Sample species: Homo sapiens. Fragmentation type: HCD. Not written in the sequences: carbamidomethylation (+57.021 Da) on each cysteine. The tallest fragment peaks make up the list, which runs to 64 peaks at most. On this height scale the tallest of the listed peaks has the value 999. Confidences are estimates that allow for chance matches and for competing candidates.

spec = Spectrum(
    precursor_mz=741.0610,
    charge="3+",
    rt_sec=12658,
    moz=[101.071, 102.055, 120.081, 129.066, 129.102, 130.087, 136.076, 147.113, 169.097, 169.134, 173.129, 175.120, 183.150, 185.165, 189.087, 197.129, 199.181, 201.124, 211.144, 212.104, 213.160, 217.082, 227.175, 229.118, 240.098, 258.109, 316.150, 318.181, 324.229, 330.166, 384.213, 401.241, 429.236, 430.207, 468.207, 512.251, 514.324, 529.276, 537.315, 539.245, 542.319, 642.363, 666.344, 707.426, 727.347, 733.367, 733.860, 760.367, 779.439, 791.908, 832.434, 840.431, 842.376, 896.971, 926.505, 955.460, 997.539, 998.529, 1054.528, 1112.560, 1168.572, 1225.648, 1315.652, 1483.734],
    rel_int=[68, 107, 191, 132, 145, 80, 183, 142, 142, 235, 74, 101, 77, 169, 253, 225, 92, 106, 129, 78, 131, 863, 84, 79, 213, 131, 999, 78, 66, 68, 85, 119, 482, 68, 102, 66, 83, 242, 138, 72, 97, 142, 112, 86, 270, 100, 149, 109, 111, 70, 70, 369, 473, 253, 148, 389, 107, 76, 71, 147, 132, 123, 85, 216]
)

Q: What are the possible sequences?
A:
1. SEVILPVPAFNVIN(deam)GGSHAGNK	near certain

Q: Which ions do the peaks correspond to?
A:
int. AG-CO: 101.071
immonium E: 102.055
immonium F: 120.081
int. AG: 129.066
y1-H2O: 129.102
y1-NH3: 130.087
y1: 147.113
int. PA: 169.097
int. PV-CO: 169.134
int. LP-CO: 183.150
int. VI-CO: 185.165
a2: 189.087
int. PV: 197.129
int. IL-CO: 199.181
int. EV-CO: 201.124
int. LP: 211.144
int. VI: 213.160
b2: 217.082
int. IL: 227.175
int. EV: 229.118
b3: 316.150
y3: 318.181
int. ILP: 324.229
a4: 401.241
b4: 429.236
int. PAFN: 430.207
a5: 514.324
int. PAFNV: 529.276
b5: 542.319
int. PAFNVI: 642.363
y8: 727.347
y15-H2O^2: 733.367
y15-NH3^2: 733.860
y16^2: 791.908
y17^2: 840.431
y9: 842.376
y18^2: 896.971
y10: 955.460
y11: 1054.528
y12: 1168.572
y13: 1315.652
y15: 1483.734